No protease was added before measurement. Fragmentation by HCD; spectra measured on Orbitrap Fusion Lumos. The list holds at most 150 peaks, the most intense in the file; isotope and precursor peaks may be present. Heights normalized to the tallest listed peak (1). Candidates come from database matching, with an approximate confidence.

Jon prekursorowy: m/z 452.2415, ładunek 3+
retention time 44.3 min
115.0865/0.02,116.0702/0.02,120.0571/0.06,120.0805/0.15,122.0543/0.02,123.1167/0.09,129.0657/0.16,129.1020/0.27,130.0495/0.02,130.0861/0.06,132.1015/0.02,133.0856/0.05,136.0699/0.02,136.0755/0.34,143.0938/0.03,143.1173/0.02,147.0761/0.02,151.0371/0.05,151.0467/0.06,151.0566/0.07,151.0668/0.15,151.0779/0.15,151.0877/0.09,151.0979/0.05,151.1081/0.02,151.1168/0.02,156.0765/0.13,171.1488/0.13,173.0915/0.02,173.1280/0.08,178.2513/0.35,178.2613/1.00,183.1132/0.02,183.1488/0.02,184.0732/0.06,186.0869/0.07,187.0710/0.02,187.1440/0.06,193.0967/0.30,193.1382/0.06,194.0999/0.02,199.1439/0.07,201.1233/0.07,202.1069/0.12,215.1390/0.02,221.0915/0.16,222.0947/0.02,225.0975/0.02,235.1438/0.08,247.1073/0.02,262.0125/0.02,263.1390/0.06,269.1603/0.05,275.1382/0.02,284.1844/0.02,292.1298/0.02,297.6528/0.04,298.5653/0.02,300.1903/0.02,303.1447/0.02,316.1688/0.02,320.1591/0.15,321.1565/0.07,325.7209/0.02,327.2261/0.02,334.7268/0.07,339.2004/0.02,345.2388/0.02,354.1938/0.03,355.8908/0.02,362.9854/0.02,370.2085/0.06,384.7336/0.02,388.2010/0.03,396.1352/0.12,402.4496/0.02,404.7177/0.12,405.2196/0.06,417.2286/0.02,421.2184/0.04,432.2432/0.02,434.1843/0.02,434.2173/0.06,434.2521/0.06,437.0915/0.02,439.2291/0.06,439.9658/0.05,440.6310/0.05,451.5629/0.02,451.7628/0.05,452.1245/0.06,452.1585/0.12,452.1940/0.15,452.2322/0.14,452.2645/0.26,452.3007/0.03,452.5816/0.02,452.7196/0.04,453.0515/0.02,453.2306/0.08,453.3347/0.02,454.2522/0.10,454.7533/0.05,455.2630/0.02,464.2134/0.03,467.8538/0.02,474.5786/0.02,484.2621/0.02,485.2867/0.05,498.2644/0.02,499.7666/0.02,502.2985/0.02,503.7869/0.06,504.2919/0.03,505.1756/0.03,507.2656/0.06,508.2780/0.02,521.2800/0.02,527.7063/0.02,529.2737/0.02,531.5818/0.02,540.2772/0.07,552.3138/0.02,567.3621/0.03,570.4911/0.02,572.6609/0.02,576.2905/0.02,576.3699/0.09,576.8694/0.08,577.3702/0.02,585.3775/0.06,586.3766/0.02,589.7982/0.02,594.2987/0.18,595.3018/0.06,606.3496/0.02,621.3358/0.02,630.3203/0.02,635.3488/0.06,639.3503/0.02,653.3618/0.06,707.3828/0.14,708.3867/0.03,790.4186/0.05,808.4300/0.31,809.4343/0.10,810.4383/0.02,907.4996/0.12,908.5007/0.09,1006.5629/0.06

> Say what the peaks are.
156.0765 = y1, 269.1603 = y2, 370.2085 = y3, 507.2656 = y4, 594.2987 = y5, 297.6528 = y5++, 707.3828 = y6, 354.1938 = y6++, 808.4300 = y7, 404.7177 = y7++, 907.4996 = y8, 454.2522 = y8++, 1006.5629 = y9, 503.7869 = y9++, 129.0657 = b2, 186.0869 = b3, 576.2905 = y5-H2O, 790.4186 = y7-H2O, 529.2737 = b6-H2O, 630.3203 = b7-H2O, 292.1298 = AGY internal, 300.1903 = VVT internal, 320.1591 = GYV internal, 439.2291 = TISH internal, 136.0755 = Y immonium, 405.2196 = y7++ M+1, 454.7533 = y8++ M+1, 504.2919 = y9++ M+1, 595.3018 = y5 M+1, 708.3867 = y6 M+1, 809.4343 = y7 M+1, 810.4383 = y7 M+2, 908.5007 = y8 M+1

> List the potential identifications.
- GAGYVVTISHTIH - 99%

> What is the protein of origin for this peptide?
VWFA and cache domain-containing protein 1 (CACHD1, Q5VU97), residues 781 to 793.

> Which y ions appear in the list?
y1, y2, y3, y4, y5, y6, y7, y8 and y9.

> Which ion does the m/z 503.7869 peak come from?
The peak at m/z 503.7869 belongs to y9++, i.e. the last 9 residues (VVTISHTIH), charge 2+.